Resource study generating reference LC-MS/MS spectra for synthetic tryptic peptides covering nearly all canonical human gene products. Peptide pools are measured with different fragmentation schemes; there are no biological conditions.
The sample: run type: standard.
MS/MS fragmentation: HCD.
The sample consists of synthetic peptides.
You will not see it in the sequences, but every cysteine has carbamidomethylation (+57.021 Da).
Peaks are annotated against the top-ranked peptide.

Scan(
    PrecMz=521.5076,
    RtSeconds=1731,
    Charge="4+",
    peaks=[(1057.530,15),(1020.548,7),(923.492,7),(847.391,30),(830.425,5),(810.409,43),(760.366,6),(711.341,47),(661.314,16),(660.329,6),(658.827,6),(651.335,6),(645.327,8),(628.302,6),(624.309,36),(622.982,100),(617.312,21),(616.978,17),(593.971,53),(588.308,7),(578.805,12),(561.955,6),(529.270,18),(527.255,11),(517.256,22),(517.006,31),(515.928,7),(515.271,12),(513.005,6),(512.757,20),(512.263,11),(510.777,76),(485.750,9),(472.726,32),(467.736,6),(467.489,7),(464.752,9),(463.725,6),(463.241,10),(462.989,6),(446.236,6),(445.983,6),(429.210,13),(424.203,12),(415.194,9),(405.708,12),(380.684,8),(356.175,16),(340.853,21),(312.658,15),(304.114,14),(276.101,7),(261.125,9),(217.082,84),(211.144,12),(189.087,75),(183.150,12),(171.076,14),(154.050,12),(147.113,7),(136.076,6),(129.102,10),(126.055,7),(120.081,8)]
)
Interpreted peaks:
120.08 → imm. F
129.10 → y1-H2O
147.11 → y1
183.15 → PL-CO internal
189.09 → a2
211.14 → PL internal
217.08 → b2
304.11 → b3
312.66 → y5^2
340.85 → y9^3
356.18 → y6^2
405.71 → y7^2
467.49 → y16^4
467.74 → y16^4 iso1
510.78 → y9^2
517.01 → p-H2O^4
517.26 → p-NH3^4
527.26 → y4
593.97 → y15^3
617.31 → y11-NH3^2
622.98 → y16^3
624.31 → y5
628.30 → b11-H2O^2
711.34 → y6
760.37 → PFRETE internal
810.41 → y7
923.49 → y8
1020.55 → y9
Top candidate: SESPFRETEPLVSPHQDK
Estimated confidence: very strong
Molecular formula: C90H139N25O32
Theoretical neutral mass: 2082.0018 Da
Precursor error: -0.2 ppm
Share of listed intensity explained: 66%
Bonds covered: 9 of 17
Observed mass: 2082.001 Da
Order taken from the database: S1-E2, P4-E9, H15-D17